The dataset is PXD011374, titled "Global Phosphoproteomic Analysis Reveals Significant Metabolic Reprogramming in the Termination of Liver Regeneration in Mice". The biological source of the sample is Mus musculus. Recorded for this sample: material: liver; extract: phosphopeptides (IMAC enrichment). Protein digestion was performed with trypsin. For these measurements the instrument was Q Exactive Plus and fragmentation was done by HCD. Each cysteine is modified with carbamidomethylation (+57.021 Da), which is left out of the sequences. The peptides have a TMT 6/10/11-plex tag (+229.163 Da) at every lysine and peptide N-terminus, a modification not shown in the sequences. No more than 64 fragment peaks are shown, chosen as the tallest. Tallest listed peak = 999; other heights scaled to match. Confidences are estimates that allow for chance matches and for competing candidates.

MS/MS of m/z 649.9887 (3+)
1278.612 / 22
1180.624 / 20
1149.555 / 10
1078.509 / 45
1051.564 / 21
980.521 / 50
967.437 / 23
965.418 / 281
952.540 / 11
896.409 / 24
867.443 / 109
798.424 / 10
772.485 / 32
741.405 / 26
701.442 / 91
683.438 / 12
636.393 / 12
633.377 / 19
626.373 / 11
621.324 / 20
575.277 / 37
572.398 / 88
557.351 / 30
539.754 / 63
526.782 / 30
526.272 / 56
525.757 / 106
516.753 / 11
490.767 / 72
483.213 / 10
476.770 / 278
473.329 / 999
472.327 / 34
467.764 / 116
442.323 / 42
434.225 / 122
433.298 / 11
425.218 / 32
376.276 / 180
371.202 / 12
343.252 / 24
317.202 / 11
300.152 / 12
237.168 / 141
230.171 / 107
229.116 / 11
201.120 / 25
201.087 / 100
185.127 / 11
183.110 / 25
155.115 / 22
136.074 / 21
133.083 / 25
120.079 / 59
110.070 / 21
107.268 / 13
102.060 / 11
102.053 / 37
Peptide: LVDS(+79.97)DGS(+79.97)LAEVPK 99%
PTMs: phosphorylation on S4 and phosphorylation on S7
Formula: C73[13C]8H138N16[15N]2O32P2
Mass error: +1.7 ppm
Explained intensity: 59%
Backbone bonds with an ion: 9 of 12
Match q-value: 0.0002
From protein: Metalloreductase STEAP3 (Steap3, Q8CI59)
Position in protein: 14-26
Observed mass: 1946.944 Da
Order not fixed by the main ion series: S4-G6, S7-L8
Identified fragments: y1 (376.276) | y2 (473.329) | y2^2 (237.168) | y3 (572.398) | y4 (701.442) | y5 (772.485) | y7^2 (526.782) | b1 (343.252) | b2 (442.323) | b3 (557.351) | y4-H2O (683.438) | b4-H3PO4 (626.373) | b5-H3PO4 (741.405) | b6-H3PO4 (798.424) | b7-H3PO4 (965.418) | b8-H3PO4 (1078.509) | int LA (185.127) | int AE (201.087) | tag ion (230.171)